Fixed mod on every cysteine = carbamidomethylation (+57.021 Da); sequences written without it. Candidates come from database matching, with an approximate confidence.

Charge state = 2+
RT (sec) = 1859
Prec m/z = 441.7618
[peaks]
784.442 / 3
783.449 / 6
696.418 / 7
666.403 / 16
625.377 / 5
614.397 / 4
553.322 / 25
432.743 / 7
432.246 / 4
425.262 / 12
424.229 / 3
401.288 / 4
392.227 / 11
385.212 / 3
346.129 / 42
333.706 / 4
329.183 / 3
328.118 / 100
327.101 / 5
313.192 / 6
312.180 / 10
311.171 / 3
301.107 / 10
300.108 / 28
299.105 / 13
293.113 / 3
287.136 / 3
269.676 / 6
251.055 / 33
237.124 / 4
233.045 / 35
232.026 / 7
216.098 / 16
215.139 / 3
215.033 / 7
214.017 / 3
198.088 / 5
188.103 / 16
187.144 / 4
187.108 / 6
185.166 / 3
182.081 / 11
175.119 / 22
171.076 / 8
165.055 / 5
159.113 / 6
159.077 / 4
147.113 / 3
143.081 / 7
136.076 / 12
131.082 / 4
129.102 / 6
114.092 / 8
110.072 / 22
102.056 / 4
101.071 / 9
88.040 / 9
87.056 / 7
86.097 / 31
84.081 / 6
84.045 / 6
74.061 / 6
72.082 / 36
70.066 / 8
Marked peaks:
m/z 175.119: y1 +R
m/z 401.288: y3 +II
m/z 269.676: y4^2 +H
m/z 625.377: y5 +S
m/z 313.192: y5^2
m/z 696.418: y6 +A
m/z 783.449: y7 +S
m/z 392.227: y7^2
m/z 187.108: b2 +VS
m/z 159.113: a2
m/z 72.082: imm(V)
m/z 86.097: imm(L/I)
m/z 110.072: imm(H)
Suggested sequence: VSASHIIR
Estimated probability: 99%
Other possibilities: nothing close
Modified residues: none | Formula: C38H67N13O11 | Explained intensity: 23% | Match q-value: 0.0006 | Precursor neutral mass: 881.509 Da
Likely also present: NTLQLHR/2 at m/z 441.25, with b2 216.098, y2 312.180, b3 329.183, y3 425.262, y4 553.322, y5 666.403

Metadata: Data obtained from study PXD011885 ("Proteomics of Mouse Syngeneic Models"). Origin (species): Mus musculus. Sample conditions: strain: CT26; tumor type: colorectal cancer; extract: membrane-enriched fraction. For digestion, trypsin was used. Spectra from Q Exactive, fragmentation method HCD.